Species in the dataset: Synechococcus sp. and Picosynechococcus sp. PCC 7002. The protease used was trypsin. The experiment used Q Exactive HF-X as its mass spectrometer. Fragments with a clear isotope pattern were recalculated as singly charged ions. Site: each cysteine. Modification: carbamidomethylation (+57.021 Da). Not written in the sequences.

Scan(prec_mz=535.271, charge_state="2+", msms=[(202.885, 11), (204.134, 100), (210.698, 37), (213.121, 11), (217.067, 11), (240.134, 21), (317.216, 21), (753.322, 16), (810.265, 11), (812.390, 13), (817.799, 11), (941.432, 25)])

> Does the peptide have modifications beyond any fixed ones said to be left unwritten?
No, none.

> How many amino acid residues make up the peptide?
The peptide has 9 residues.

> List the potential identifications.
* KECYATIGK 98%

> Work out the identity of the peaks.
| m/z | ion |
|---|---|
| 204.134 | y2 |
| 240.134 | b2-H2O |
| 317.216 | y3 |
| 753.322 | b6 |
| 812.390 | y7 |
| 941.432 | y8 |

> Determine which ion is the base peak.
For m/z 204.134, the assignment is y2: the last 2 residues (GK), charge 1+.